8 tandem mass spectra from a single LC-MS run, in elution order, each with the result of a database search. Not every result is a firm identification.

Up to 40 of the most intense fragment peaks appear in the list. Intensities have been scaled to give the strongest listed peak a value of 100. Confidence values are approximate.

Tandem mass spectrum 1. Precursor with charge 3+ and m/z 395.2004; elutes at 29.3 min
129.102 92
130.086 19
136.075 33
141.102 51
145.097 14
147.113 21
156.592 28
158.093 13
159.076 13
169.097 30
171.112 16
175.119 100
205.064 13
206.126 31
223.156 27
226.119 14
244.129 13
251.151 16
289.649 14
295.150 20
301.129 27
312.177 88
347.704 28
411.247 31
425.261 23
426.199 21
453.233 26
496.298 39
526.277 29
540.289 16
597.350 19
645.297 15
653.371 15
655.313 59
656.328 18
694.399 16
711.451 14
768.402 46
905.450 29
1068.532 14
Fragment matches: 156.592 [y2²⁺] | 158.093 [y1-NH3] | 175.119 [y1] | 205.064 [b2] | 295.150 [y2-NH3] | 312.177 [y2] | 347.704 [y6²⁺] | 425.261 [y3] | 426.199 [b5-CH4SO] | 496.298 [y4] | 597.350 [y5] | 694.399 [y6]
First choice: M[Oxidation]GVADPTAIHR, confident
Modified residues: oxidation on M1 | Intensity explained: 35% | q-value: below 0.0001

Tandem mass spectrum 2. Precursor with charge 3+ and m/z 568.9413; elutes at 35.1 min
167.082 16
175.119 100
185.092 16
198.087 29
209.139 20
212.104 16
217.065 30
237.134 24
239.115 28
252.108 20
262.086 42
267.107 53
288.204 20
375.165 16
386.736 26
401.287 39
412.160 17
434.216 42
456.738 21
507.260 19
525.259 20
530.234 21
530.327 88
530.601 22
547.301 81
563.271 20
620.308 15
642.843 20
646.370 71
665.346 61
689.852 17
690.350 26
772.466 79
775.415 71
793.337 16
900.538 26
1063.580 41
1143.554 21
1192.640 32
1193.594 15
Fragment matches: 175.119 [y1] | 185.092 [a2] | 434.216 [y3] | 456.738 [y7²⁺] | 507.260 [y8²⁺] | 530.234 [b9²⁺] | 530.601 [y13³⁺] | 547.301 [y4] | 563.271 [precursor-NH3³⁺] | 646.370 [y5] | 689.852 [y11²⁺] | 690.350 [y11²⁺ isotope] | 775.415 [y6] | 793.337 [b7]
First choice: DPNHVETHEVLMQR, confident
Modified residues: none | Intensity explained: 40% | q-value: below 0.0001

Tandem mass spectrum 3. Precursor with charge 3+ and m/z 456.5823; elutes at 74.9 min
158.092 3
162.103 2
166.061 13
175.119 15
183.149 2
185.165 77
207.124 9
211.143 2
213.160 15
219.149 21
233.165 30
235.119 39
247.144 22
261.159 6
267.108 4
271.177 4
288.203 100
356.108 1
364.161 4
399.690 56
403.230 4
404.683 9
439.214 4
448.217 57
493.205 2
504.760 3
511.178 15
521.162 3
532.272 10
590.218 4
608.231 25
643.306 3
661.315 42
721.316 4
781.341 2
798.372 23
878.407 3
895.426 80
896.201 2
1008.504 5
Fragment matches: 158.092 [y1-NH3] | 175.119 [y1] | 183.149 [int. LP-CO] | 185.165 [a2] | 207.124 [int. PH-CO] | 211.143 [int. LP] | 213.160 [b2] | 219.149 [int. VF-CO] | 233.165 [int. FL-CO] | 235.119 [int. PH] | 247.144 [int. VF] | 261.159 [int. FL] | 267.108 [int. HE] | 271.177 [y2-NH3] | 288.203 [y2] | 364.161 [int. PHE] | 399.690 [y6²⁺] | 403.230 [y3] | 439.214 [y7-H2O²⁺] | 448.217 [y7²⁺] | 493.205 [int. PHEE] | 504.760 [y8²⁺] | 511.178 [int. HEED] | 532.272 [y4] | 608.231 [int. PHEED] | 643.306 [y5-H2O] | 661.315 [y5] | 721.316 [int. PHEEDL] | 781.341 [y6-NH3] | 798.372 [y6] | 878.407 [y7-NH3] | 895.426 [y7] | 1008.504 [y8]
First choice: IVFLPHEEDLR, confident
Modified residues: none | Intensity explained: 95% | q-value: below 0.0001

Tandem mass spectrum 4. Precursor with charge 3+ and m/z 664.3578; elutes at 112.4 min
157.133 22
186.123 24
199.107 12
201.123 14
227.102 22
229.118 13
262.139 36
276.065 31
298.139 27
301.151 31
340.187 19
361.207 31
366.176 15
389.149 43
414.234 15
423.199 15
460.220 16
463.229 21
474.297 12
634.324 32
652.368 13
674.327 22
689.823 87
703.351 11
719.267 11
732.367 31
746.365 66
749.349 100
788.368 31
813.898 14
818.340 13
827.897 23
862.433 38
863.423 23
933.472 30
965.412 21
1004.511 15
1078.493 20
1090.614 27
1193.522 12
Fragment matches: 366.176 [b3] | 463.229 [b4] | 652.368 [y5] | 674.327 [b6] | 788.368 [b7] | 1090.614 [y9]
First choice: HDLPPNNLPELVTYIQK, fairly confident
Modified residues: none | Intensity explained: 12% | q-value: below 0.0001

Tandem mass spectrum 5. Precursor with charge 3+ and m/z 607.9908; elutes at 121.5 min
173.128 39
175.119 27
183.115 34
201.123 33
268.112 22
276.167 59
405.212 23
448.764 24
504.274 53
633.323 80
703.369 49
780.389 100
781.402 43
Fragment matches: 173.128 [a2] | 175.119 [y1] | 183.115 [b2-H2O] | 201.123 [b2] | 276.167 [y2] | 405.212 [y3] | 504.274 [y4] | 633.323 [y5] | 780.389 [y6]
First choice: LSELVTATNLFEVETR, fairly confident
Modified residues: none | Intensity explained: 77% | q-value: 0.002

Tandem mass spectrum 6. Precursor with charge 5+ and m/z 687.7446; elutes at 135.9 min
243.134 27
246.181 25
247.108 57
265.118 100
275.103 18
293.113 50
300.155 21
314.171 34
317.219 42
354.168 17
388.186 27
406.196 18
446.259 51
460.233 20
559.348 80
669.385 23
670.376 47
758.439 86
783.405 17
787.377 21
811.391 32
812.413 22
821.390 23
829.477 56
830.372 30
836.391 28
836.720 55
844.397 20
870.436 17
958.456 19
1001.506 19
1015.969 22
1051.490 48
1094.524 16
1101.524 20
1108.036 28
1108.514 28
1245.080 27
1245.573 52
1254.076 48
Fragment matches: 243.134 [int. LE] | 246.181 [y2] | 265.118 [a2] | 275.103 [b2-H2O] | 293.113 [b2] | 300.155 [int. LAD] | 314.171 [int. LEA] | 317.219 [y3] | 388.186 [b3-H2O] | 406.196 [b3] | 446.259 [y4] | 559.348 [y5] | 669.385 [y6-H2O] | 670.376 [y6-NH3] | 758.439 [y7] | 829.477 [y8] | 836.391 [b20³⁺] | 836.720 [b20³⁺ isotope] | 1245.080 [b20-H2O²⁺] | 1245.573 [b20-NH3²⁺] | 1254.076 [b20²⁺]
First choice: EYLADLDKYHWFDIRPADEEVAAQLEAVK, fairly confident
Modified residues: none | Intensity explained: 66% | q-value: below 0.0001

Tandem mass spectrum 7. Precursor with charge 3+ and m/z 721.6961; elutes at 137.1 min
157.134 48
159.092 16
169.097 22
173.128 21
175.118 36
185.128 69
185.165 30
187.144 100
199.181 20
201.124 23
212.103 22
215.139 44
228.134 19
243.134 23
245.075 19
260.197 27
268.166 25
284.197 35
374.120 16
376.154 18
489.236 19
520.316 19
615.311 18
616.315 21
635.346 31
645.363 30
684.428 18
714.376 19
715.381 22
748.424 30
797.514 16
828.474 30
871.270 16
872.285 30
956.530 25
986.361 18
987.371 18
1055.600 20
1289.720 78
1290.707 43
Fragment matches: 187.144 [y3²⁺] | 215.139 [b2] | 260.197 [y2] | 374.120 [int. EDE] | 376.154 [int. LDM[Oxidation]] | 489.236 [int. LLDM[Oxidation]] | 520.316 [y4] | 635.346 [y5] | 684.428 [y6-CH4SO] | 748.424 [y6] | 797.514 [y7-CH4SO] | 1055.600 [y9-CH4SO]
First choice: TIEGAQSIEDEELLDM[Oxidation]ILK, fairly confident
Modified residues: oxidation on M16 | Intensity explained: 31% | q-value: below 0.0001

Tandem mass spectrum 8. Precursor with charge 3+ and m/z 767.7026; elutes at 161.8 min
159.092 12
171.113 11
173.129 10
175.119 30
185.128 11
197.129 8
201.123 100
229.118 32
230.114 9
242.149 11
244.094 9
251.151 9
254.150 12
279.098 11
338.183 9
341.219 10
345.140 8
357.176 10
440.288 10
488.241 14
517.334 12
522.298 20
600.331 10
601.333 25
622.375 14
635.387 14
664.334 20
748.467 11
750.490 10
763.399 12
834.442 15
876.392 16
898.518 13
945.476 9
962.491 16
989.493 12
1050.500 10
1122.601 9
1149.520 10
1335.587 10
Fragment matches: 279.098 [b2] | 600.331 [y6-CH4SO] | 664.334 [y6] | 763.399 [y7] | 834.442 [y8] | 945.476 [y9-NH3] | 962.491 [y9]
First choice: YDMC[Carbamidomethyl]GAASVLGTIQAVAEM[Oxidation]GLK, tentative

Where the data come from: Organism(s): Cupriavidus metallidurans CH34. The sample: medium: Tris-buffered mineral salt medium with sodium gluconate. The protease here was trypsin. Setup: Orbitrap Exploris 480, HCD.